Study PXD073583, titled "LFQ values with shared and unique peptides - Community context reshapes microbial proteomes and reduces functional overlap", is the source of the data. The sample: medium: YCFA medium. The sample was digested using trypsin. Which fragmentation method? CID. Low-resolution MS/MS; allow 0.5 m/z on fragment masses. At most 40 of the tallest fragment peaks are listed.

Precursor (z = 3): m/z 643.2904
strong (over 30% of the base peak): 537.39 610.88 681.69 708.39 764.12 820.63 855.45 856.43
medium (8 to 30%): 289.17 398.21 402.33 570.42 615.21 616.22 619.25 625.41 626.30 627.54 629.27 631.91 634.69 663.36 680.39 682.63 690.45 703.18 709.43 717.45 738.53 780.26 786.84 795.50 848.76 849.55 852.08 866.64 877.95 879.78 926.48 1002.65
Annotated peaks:
289.17 y3
402.33 y4
680.39 y6
795.50 y7
398.21 y7++
926.48 y8
537.39 y9++
610.88 y10++
681.69 y12++
738.53 y13++
708.39 b7
855.45 b8
1002.65 b9
764.12 b13++
820.63 b14++
663.36 y6-NH3
619.25 b6-H2O
690.45 b7-H2O
What it could be:
* SSDYLAAFFMDDYIGGR - 99%
Calculated monoisotopic mass: 1926.8458 Da | Mass error: +1.8 ppm | Share of listed intensity explained: 59% | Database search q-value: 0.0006 | Source protein: Glucose-6-phosphate isomerase (pgi, A0A1M5WR47) | Residues: 255-271 | Order not fixed by the main ion series: S1-Y4, D12-Y13, G15-R17